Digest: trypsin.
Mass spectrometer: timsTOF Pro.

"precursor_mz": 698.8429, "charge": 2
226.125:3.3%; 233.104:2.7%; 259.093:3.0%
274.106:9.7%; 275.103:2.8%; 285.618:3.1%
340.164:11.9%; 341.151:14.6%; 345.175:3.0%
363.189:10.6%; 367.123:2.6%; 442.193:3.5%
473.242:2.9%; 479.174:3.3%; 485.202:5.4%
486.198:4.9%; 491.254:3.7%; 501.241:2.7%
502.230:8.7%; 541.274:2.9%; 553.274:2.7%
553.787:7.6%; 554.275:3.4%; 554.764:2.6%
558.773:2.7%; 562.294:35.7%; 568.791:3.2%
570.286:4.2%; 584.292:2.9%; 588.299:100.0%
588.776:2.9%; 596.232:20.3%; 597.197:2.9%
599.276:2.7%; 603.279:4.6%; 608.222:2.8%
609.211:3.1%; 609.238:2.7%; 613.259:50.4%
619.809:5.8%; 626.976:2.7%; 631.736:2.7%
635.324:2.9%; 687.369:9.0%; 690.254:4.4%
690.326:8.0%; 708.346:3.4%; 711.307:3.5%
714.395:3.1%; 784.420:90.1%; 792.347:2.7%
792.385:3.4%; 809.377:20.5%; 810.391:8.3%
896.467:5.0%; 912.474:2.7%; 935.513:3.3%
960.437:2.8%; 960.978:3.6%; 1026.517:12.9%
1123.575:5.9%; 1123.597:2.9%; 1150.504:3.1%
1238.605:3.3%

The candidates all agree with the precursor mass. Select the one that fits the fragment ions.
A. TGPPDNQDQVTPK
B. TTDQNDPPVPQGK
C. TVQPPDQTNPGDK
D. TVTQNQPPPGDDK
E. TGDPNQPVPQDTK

TGDPNQPVPQDTK, choice E.

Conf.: very strong, 99%
Fragment annotation: 274.106 [b3] | 340.164 [internal-PNQ] | 345.175 [y3-H2O] | 363.189 [y3] | 442.193 [internal-PQDT] | 473.242 [y4-H2O] | 485.202 [b5] | 491.254 [y4] | 553.787 [y10-NH3^2+] | 562.294 [y10^2+] | 570.286 [y5-H2O] | 588.299 [y5] | 596.232 [b6-NH3] | 613.259 [b6] | 619.809 [y11^2+] | 687.369 [y6] | 690.326 [precursor-NH3^2+] | 784.420 [y7] | 792.347 [b8-NH3] | 809.377 [b8] | 912.474 [y8] | 1026.517 [y9] | 1123.575 [y10] | 1238.605 [y11]